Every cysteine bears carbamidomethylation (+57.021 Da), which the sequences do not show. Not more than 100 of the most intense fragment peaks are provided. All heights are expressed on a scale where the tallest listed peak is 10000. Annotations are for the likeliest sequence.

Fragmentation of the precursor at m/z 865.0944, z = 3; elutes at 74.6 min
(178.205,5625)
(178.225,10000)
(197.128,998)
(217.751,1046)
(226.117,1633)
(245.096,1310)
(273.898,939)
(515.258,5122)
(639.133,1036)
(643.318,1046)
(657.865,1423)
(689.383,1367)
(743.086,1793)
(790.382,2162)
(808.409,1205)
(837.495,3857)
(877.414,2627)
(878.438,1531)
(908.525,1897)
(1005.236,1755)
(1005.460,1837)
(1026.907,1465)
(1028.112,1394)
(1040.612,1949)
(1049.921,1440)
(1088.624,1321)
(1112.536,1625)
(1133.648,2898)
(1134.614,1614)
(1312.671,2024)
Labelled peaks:
mz,ion
515.26,y4
643.32,y5
790.38,y6
877.41,y7
1005.46,y8
1312.67,b10
Plausible peptides:
#1 LK[+114.0429]EHLTESLFFEQSFQPENR (confidence 90%)
Molecular formula: C116H173N31O37
Calculated monoisotopic mass: 2592.2609 Da
Error: +0.2 ppm
Explained intensity: 22%
Cleavages seen: 6 of 19
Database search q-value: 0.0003
From protein: Motile sperm domain-containing protein 1 (MOSPD1, Q9UJG1)
Position in protein: 133-152
Species: Homo sapiens
Order not shown by the fragments: L1-F10, F11-E12, P17-R20

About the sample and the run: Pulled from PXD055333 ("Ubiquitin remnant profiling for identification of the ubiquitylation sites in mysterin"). The sample derives from Homo sapiens. The sample: strain: HEK293T; material: cells; genotype: mysterin RING finger mutant (H4014N) overexpression; extract: K-ε-GG ubiquitin remnant peptide enrichment. Proteolysis: trypsin. For these measurements the instrument was Orbitrap Fusion Lumos and fragmentation was done by HCD.